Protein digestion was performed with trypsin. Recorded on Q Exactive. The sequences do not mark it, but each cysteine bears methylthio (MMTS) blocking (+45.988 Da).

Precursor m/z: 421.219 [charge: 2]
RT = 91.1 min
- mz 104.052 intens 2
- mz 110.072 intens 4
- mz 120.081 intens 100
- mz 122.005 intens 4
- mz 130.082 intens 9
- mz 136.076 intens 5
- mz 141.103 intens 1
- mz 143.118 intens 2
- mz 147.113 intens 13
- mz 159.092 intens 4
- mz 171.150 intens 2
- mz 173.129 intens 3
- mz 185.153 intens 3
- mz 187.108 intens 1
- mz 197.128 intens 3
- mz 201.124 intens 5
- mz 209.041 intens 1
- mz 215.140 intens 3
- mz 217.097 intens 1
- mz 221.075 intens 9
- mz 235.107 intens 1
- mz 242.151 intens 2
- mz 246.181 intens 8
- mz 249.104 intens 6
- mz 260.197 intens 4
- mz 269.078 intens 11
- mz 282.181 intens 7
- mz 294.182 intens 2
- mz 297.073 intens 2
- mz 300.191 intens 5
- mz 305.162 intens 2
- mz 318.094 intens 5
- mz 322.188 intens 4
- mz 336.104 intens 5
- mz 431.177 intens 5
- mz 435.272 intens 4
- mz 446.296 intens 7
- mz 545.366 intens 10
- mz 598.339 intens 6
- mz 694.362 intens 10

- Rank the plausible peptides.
  FCVSLVK
Certainty: firm

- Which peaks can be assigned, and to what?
  120.081 -> immonium F, 147.113 -> y1, 173.129 -> int(SL-28), 187.108 -> int(VS), 201.124 -> int(SL), 215.140 -> y4-17^2+, 246.181 -> y2, 269.078 -> a2, 282.181 -> int(VSL-18), 297.073 -> b2, 300.191 -> int(VSL), 318.094 -> int(CVS-18), 336.104 -> int(CVS), 446.296 -> y4, 545.366 -> y5, 694.362 -> y6

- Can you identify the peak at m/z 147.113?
  The ion y1 gives the peak at m/z 147.113; it corresponds to the last residue (K), charge 1+.